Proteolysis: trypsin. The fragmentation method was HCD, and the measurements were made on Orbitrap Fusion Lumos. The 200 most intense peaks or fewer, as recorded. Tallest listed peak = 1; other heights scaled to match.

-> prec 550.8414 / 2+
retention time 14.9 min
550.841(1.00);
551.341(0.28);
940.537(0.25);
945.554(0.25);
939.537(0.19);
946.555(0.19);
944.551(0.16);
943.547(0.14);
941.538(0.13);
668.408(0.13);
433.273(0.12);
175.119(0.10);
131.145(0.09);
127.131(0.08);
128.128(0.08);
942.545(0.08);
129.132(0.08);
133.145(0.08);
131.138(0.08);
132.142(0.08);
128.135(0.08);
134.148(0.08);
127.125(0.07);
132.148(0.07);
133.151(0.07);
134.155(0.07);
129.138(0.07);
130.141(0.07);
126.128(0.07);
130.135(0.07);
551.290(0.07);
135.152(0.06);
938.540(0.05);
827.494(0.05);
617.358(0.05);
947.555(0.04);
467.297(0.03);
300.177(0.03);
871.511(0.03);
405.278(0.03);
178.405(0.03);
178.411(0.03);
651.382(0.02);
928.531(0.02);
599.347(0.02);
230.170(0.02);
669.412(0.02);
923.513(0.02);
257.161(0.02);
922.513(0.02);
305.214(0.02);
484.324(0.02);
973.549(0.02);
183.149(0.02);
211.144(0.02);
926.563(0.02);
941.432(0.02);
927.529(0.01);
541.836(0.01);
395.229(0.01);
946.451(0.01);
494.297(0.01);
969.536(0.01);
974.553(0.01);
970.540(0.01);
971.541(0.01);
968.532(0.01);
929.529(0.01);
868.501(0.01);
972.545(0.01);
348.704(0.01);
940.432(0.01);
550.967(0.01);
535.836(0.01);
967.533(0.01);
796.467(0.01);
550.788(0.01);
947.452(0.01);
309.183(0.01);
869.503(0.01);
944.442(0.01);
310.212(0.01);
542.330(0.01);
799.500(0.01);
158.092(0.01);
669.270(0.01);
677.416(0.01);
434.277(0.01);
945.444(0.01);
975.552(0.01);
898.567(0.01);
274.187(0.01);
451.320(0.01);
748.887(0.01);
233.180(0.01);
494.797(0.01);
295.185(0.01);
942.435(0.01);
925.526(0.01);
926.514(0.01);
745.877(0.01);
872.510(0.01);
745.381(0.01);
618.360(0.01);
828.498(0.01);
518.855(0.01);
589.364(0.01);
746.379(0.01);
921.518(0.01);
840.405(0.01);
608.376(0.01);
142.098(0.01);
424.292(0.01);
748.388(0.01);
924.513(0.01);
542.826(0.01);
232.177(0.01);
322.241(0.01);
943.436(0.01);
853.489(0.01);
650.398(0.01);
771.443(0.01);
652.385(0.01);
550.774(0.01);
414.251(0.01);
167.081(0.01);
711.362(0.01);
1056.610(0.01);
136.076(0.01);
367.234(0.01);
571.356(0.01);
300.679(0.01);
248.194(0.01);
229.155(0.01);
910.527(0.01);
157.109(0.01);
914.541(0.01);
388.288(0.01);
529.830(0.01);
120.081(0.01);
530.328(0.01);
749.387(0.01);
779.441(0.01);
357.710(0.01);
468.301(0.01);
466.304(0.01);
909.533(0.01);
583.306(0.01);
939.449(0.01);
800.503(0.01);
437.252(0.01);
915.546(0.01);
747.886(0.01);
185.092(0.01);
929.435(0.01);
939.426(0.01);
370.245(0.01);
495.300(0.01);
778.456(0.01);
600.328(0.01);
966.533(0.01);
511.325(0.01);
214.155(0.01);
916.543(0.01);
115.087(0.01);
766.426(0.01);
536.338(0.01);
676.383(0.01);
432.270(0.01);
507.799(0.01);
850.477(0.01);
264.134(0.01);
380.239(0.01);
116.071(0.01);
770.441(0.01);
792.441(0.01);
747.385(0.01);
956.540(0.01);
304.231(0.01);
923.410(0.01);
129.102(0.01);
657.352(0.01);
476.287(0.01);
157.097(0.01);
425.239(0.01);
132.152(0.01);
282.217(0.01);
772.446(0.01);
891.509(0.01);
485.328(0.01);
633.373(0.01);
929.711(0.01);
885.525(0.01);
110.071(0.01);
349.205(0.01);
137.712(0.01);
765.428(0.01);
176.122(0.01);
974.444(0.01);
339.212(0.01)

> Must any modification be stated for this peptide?
Yes, it bears a TMTpro tag on the N-terminus.

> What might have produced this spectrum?
[TMTpro]-QPSPLVR
ID confidence: good

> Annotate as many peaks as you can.
126.128 is tag reporter | 127.125 is tag reporter | 127.131 is tag reporter | 128.128 is tag reporter | 128.135 is tag reporter | 129.132 is tag reporter | 129.138 is tag reporter | 130.135 is tag reporter | 130.141 is tag reporter | 131.138 is tag reporter | 131.145 is tag reporter | 132.142 is tag reporter | 132.148 is tag reporter | 132.152 is tag reporter | 133.145 is tag reporter | 133.151 is tag reporter | 134.148 is tag reporter | 134.155 is tag reporter | 135.152 is tag reporter | 157.109 is y1-H2O | 158.092 is y1-NH3 | 175.119 is y1 | 176.122 is y1 isotope | 257.161 is y2-NH3 | 274.187 is y2 | 305.214 is whole tag | 310.212 is int. PLV | 370.245 is y3-NH3 | 395.229 is int. PSPL | 405.278 is a1 | 433.273 is b1 | 434.277 is b1 isotope | 467.297 is y4-NH3 | 468.301 is y4-NH3 isotope | 484.324 is y4 | 485.328 is y4 isotope | 494.297 is int. PSPLV | 495.300 is int. PSPLV isotope | 541.836 is prec-H2O²⁺ | 542.330 is prec-NH3²⁺ | 550.841 is prec²⁺ | 551.341 is prec²⁺ isotope | 571.356 is y5 | 589.364 is a3 | 599.347 is b3-H2O | 600.328 is b3-NH3 | 617.358 is b3 | 618.360 is b3 isotope | 650.398 is y6-H2O | 651.382 is y6-NH3 | 652.385 is y6-NH3 isotope | 668.408 is y6 | 669.412 is y6 isotope | 799.500 is a5 | 800.503 is a5 isotope | 827.494 is b5 | 828.498 is b5 isotope | 898.567 is a6 | 909.533 is b6-NH3 | 926.563 is b6

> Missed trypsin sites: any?
No.